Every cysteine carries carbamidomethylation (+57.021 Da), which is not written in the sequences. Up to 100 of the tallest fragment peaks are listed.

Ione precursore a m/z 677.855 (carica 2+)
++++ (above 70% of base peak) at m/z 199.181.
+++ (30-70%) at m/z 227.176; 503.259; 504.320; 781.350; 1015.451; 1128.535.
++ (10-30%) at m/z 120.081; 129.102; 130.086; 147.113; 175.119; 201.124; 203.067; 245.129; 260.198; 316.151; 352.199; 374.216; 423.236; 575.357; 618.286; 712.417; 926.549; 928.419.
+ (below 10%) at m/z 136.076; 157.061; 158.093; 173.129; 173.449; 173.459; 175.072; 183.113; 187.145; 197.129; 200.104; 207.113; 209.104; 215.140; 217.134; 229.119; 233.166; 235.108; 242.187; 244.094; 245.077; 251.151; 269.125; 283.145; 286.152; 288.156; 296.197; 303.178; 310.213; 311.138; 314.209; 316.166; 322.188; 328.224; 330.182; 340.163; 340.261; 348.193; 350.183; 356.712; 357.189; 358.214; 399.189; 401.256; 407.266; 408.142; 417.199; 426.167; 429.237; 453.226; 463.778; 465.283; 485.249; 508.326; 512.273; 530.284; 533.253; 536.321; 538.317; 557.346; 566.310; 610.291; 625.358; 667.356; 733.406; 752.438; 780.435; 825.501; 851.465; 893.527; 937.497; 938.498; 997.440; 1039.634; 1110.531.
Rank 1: LILSFYDEAQR, very high, 99%
Formula: C62H95N15O19 | Explained intensity: 53% | Protein match: V-type ATP synthase alpha chain (ntpA, D5RFM7) | Protein positions: 522-532
Peak assignments: 120.08 = Imm-F | 136.08 = Imm-Y | 158.09 = y1-NH3+ | 173.13 = internal-LS-CO | 175.12 = y1+ | 183.11 = internal-LS-H2O | 199.18 = a2+ | 200.10 = internal-AQ | 201.12 = internal-LS | 207.11 = internal-SF-CO | 227.18 = b2+ | 235.11 = internal-SF | 245.08 = internal-DE | 283.15 = internal-FY-CO | 286.15 = y2-NH3+ | 296.20 = internal-ILS-H2O | 303.18 = y2+ | 311.14 = internal-FY | 314.21 = internal-ILS | 330.18 = internal-LSF-H2O | 340.26 = b3+ | 348.19 = internal-LSF | 357.19 = y3-NH3+ | 374.22 = y3+ | 408.14 = internal-YDE | 426.17 = internal-FYD | 485.25 = y4-H2O+ | 503.26 = y4+ | 618.29 = y5+ | 781.35 = y6+ | 928.42 = y7+ | 997.44 = y8-H2O+ | 1015.45 = y8+ | 1110.53 = y9-H2O+ | 1128.54 = y9+

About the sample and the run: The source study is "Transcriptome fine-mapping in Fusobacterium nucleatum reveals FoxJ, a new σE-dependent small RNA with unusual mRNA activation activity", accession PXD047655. The sample under study is from Fusobacterium nucleatum subsp. nucleatum ATCC 23726. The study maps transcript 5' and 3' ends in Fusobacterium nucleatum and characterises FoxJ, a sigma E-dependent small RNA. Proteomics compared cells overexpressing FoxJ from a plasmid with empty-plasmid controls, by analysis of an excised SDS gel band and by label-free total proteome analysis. Conditions of this sample: strain: ATCC 23726; material: cells; genome: NZ_CP028109.1. Digested with trypsin. Run on Orbitrap Fusion, fragmented with HCD.